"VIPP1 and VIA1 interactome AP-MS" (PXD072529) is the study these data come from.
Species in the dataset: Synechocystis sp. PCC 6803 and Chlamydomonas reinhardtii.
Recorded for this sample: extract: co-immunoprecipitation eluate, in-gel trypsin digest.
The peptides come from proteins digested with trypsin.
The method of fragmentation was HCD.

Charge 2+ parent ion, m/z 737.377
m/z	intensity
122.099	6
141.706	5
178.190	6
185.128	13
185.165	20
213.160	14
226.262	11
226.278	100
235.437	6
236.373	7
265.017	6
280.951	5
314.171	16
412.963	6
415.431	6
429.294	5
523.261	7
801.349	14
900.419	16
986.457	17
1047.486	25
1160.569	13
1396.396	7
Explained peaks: 185.128: b(2), 314.171: b(3), 523.261: y(4), 801.349: y(6), 900.419: y(7), 1047.486: y(8), 1160.569: y(9)
Likeliest peptide: IAELFVYDNFSR
Conf.: highly likely
Chemical formula: C69H100N16O20
Share of listed intensity explained: 32%
Bonds covered: 6 of 11
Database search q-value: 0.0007
Measured neutral mass: 1472.739 Da
Residues the ladder does not order: I1-A2, Y7-D8, N9-R12